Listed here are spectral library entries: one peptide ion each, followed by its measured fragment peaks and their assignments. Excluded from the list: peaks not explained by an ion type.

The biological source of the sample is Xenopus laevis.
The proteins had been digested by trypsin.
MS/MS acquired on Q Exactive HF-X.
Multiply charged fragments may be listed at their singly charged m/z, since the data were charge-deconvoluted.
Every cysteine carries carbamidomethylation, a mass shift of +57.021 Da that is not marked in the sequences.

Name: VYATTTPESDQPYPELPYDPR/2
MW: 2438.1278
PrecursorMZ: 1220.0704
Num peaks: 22
136.08 2 imm. Y
175.12 3 y1
235.14 4 a2
263.14 7 b2
272.17 100 y2
318.14 4 int YAT-H2O
334.17 4 b3
336.16 1 int YAT
417.21 2 b4-H2O
429.16 3 int PESD
435.22 2 b4
487.22 1 int PYPE
518.26 4 b5-H2O
557.22 5 int PESDQ
619.31 4 b6-H2O
647.31 19 y5
760.40 6 y6
986.49 17 y8
1246.61 15 y10
1357.63 3 y11-NH3
1374.66 2 y11
1802.83 18 y15
Probability correct: 0.99

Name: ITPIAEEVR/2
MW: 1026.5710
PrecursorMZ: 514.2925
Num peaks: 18
102.06 3 imm. E
175.12 7 y1
183.15 41 int PI-CO
187.14 23 a2
197.13 2 b2-H2O
211.14 14 int PI
215.14 13 b2
274.19 11 y2
282.18 3 int PIA
330.13 1 int AEE
403.23 4 y3
457.75 1 y8^2
532.27 7 y4
603.31 78 y5
716.39 29 y6
796.42 1 y7-NH3
813.44 100 y7
914.49 2 y8
Probability correct: 0.99

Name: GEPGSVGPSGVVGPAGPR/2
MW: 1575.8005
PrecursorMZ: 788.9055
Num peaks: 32
155.08 8 int PG
159.08 2 a2
187.07 2 b2
224.10 6 int PGS-H2O
242.11 12 int PGS
313.19 9 int GVVG
323.17 11 int PAGP
329.19 2 y3
341.14 1 b4
341.18 11 int PGSV
398.20 5 int PGSVG
410.17 1 b5-H2O
428.18 4 b5
509.23 6 b6-H2O
527.25 5 b6
554.30 17 y6
566.26 1 b7-H2O
575.32 2 y13^2
584.27 3 b7
653.37 12 y7
752.44 3 y8
809.46 7 y9
896.49 3 y10
993.55 57 y11
1032.56 1 y12-H2O
1050.57 99 y12
1149.64 16 y13
1236.67 5 y14
1248.62 3 b15
1293.69 7 y15
1372.73 10 y16-H2O
1390.74 100 y16
Probability correct: 0.99

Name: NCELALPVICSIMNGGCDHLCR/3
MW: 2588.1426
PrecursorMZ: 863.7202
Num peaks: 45
102.06 5 imm. E
133.04 7 imm. C(cam)
169.13 12 int PV-CO
175.12 5 y1
185.13 3 int LA
197.13 27 int PV
247.09 4 a2
258.05 7 b2-NH3
275.08 46 b2
290.08 4 int CE
310.21 13 int LPV
314.17 6 int ELA
335.15 7 y2
343.14 3 int ICS-H2O
361.15 3 int ICS
381.25 4 int ALPV
387.10 4 b3-NH3
403.16 7 int CEL
404.12 42 b3
448.23 4 y3
470.24 5 int PVIC
474.20 4 int CELA
500.18 4 b4-NH3
517.21 14 b4
557.27 7 int PVICS
571.22 6 b5-NH3
585.29 25 y4
588.24 11 b5
700.32 3 y5
701.33 5 b6
781.81 3 y13-NH3^2
838.35 4 y14-NH3^2
917.37 5 y7
974.39 23 y8
1071.41 3 y9-NH3
1088.44 30 y9
1219.48 40 y10
1332.56 10 y11
1419.59 20 y12
1562.61 3 y13-NH3
1579.62 44 y13
1692.71 37 y14
1888.82 100 y16
2001.91 15 y17
2072.95 7 y18
Probability correct: 0.99

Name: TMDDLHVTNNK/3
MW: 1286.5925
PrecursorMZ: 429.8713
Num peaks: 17
104.05 26 imm. M
110.07 79 imm. H
129.10 100 y1-H2O
130.09 32 y1-NH3
147.11 49 y1
205.10 75 a2
244.13 10 y2-NH3
261.15 13 y2
362.10 14 int MDD
452.22 18 int HVTN
476.25 44 y4
481.20 40 int DDLH
575.31 55 y5
712.37 81 y6
825.46 24 y7
1055.51 54 y9
1186.55 12 y10
Probability correct: 0.99